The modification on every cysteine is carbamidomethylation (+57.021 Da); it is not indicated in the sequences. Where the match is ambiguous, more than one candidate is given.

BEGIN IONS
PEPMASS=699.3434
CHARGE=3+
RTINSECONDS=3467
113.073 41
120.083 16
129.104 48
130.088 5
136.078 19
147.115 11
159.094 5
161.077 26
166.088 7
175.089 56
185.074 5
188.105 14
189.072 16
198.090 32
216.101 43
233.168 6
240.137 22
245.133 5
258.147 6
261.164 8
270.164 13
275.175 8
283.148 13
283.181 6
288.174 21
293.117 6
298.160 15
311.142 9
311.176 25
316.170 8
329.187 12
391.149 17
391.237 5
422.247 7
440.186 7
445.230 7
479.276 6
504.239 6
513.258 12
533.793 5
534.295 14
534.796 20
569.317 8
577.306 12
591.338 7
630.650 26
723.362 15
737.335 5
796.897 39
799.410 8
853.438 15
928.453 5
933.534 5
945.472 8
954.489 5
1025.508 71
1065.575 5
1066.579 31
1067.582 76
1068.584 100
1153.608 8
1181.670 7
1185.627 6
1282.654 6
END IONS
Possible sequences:
1. GM[Oxidation]WLFYEKPETEFFGAK	75%
2. GMW[Oxidation]LFYEKPETEFFGAK	25%
Too few site-determining ions to place the modification firmly.
Ion assignments, assuming the first: {"147.115": "y1", "275.175": "y3", "422.247": "y4", "569.317": "y5", "799.410": "y7", "928.453": "y8", "1025.508": "y9", "513.258": "y9²⁺", "1153.608": "y10", "577.306": "y10²⁺", "1282.654": "y11", "723.362": "y12²⁺", "796.897": "y13²⁺", "853.438": "y14²⁺", "391.149": "b3", "504.239": "b4", "129.104": "y1-H2O", "130.088": "y1-NH3", "258.147": "y3-NH3", "440.186": "internal-FYE", "120.083": "immonium F", "136.078": "immonium Y", "159.094": "immonium W"}

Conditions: Recorded for this sample: material: bacterial cells; medium: meat simulation medium; time: exponential growth phase. Proteolysis was carried out with trypsin. Which instrument and fragmentation? Q Exactive HF-X and HCD.